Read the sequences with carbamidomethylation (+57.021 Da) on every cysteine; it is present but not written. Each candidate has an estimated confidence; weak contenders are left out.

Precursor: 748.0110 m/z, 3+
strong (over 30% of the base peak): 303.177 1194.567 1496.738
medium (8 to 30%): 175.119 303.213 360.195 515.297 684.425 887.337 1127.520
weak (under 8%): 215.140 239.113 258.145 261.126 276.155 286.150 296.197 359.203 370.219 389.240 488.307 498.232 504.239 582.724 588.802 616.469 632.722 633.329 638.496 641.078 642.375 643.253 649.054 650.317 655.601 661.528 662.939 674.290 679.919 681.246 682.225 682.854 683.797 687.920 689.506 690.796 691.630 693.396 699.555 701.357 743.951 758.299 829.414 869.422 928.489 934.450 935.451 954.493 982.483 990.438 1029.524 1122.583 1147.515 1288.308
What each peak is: 515.30 [y4], 303.21 [y2], 887.34 [b8], 175.12 [y1], 829.41 [y7], 701.36 [y6], 1029.52 [y9], 239.11 [b2], 758.30 [b7], 928.49 [y8]
Top candidate: HTSTN(deam)SEEPTQTVQADPDKR
P(correct): 0.85
Error: -1.5 ppm
Bond coverage: 10 of 19
Neutral mass: 2241.011 Da
Order taken from the database: H1-T2, S3-E7, P9-Q11, A15-D16, P17-D18

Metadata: The specimen is from Schistosoma mansoni. The sample: material: male posterior third (back end); time: adult, 45 days after mouse infection; sex: male. The digesting enzyme was trypsin.